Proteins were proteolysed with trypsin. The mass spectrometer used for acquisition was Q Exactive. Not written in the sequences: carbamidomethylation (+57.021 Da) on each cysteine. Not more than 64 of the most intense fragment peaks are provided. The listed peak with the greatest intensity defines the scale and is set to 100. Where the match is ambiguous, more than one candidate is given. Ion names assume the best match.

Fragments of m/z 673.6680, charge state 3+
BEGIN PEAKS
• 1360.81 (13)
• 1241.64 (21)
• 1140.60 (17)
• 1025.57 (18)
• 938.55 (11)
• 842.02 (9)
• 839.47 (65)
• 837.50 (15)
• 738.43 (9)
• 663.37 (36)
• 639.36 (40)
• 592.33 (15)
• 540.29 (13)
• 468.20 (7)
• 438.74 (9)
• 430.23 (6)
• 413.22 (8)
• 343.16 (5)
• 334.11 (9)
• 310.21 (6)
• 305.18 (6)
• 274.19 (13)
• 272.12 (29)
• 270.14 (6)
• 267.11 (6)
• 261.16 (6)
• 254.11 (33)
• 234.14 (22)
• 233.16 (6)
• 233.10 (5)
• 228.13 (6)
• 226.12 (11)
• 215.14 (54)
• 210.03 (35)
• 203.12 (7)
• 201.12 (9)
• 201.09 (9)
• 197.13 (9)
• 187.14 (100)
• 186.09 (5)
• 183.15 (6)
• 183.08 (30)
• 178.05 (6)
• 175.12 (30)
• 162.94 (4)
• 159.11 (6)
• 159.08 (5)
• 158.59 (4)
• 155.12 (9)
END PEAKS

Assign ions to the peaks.
| m/z | ion |
|---|---|
| 175.12 | y1+ |
| 274.19 | y2+ |
| 540.29 | y4+ |
| 639.36 | y5+ |
| 738.43 | y6+ |
| 839.47 | y7+ |
| 1025.57 | y9+ |
| 1140.60 | y10+ |
| 1241.64 | y11+ |
| 215.14 | b2+ |
| 197.13 | b2-H2O+ |
| 187.14 | a2+ |
| 201.12 | int VT |
| 233.10 | int MT |
| 267.11 | int HE |
| 334.11 | int MDS |

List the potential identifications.
TIVMDSMTDSVTVVHEVR (confidence 99%)

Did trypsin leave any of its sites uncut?
It has none.

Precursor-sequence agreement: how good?
theoretical_mz=673.6677; error=+0.4 ppm.